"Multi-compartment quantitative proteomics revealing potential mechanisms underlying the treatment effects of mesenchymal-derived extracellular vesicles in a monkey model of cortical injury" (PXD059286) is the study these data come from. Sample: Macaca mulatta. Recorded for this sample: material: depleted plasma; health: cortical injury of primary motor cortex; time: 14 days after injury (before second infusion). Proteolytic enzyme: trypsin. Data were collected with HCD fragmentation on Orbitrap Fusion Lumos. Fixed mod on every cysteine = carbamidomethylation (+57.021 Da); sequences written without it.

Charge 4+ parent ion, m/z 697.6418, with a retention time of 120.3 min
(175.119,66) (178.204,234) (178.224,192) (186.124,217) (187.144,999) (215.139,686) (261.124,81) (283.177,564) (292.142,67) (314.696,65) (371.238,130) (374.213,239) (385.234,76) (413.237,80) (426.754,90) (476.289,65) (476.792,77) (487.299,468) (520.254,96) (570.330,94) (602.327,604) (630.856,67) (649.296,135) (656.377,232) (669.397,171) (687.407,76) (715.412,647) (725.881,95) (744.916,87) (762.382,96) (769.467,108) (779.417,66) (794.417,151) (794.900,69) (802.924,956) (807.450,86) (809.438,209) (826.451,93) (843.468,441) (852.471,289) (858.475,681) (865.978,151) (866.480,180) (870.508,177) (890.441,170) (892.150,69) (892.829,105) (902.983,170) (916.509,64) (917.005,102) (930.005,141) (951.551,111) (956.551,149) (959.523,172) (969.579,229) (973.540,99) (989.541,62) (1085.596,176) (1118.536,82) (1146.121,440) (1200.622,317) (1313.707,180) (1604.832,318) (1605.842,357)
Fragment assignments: 175.119 (y1), 374.213 (y3), 487.299 (y4), 602.327 (y5), 715.412 (y6), 843.468 (y7), 956.551 (y8), 1085.596 (y9), 1200.622 (y10), 1313.707 (y11), 725.881 (y12++), 1604.832 (y14), 802.924 (y14++), 902.983 (y16++), 959.523 (y17++), 1146.121 (y20++), 858.475 (y23+++), 892.150 (y24+++), 215.139 (b2), 870.508 (b8), 669.397 (b13++), 916.509 (b17++), 826.451 (y7-NH3), 413.237 (y7-H2O++), 794.417 (y14-NH3++), 426.754 (b8-H2O++), 187.144 (a2), 186.124 (internal GK), 261.124 (internal PY), 283.177 (internal PGK), 292.142 (internal PGH), 520.254 (internal PGHLD), 649.296 (internal PGHLDE), 656.377 (internal PGKPYI), 687.407 (internal PYILTV), 917.005 (b17++ iso1), 1605.842 (y14 iso1)
Interpretation: ITPGKPYILTVPGHLDEIQLDIQAR
Match confidence: 99%
Calculated monoisotopic mass: 2786.5331 Da
Precursor mass error: +1.8 ppm
Cleavages seen: 17 of 24
Residues the ladder does not order: P3-K5, P6-I8, T10-V11, P12-G13, Q23-A24